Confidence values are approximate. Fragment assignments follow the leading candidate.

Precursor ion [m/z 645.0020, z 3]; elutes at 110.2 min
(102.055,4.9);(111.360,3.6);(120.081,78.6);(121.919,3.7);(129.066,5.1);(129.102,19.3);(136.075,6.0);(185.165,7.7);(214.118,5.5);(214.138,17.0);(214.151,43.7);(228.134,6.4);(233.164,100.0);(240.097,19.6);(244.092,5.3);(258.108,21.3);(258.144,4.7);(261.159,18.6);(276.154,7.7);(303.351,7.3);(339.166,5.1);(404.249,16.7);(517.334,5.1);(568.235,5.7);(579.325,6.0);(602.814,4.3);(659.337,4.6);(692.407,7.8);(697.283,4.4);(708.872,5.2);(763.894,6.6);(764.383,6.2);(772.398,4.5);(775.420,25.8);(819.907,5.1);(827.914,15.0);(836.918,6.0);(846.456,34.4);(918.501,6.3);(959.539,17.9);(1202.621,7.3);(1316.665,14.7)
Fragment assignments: 102.06: imm(E), 120.08: imm(F), 129.10: y1-H2O, 214.12: int. VN, 228.13: int. QV, 233.16: a2, 240.10: int. EQ-H2O, 244.09: int. NE, 258.11: int. EQ, 258.14: y2-H2O, 261.16: b2, 276.15: y2, 404.25: y3, 517.33: y4, 763.89: y13-NH3++, 772.40: y13++, 775.42: y6, 827.91: y14-H2O++, 836.92: y14++, 846.46: y7, 959.54: y8, 1202.62: y10, 1316.67: y11
Leading candidate: FIEQVNNELAEEIKEK (confidence 0.99)
Chemical formula: C85H137N21O30
Theoretical neutral mass: 1931.9840 Da
Precursor mass error: +0.1 ppm
Intensity explained: 74%
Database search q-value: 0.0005
Observed mass: 1931.984 Da
Residues whose order the peaks leave open: F1-I2, Q4-V5, N7-E8, E15-K16

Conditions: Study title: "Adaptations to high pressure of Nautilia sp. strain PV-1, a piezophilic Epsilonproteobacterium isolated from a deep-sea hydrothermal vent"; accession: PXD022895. Organism(s): Nautilia sp. PV-1. Cleaved with trypsin. Source instrument: Q Exactive HF.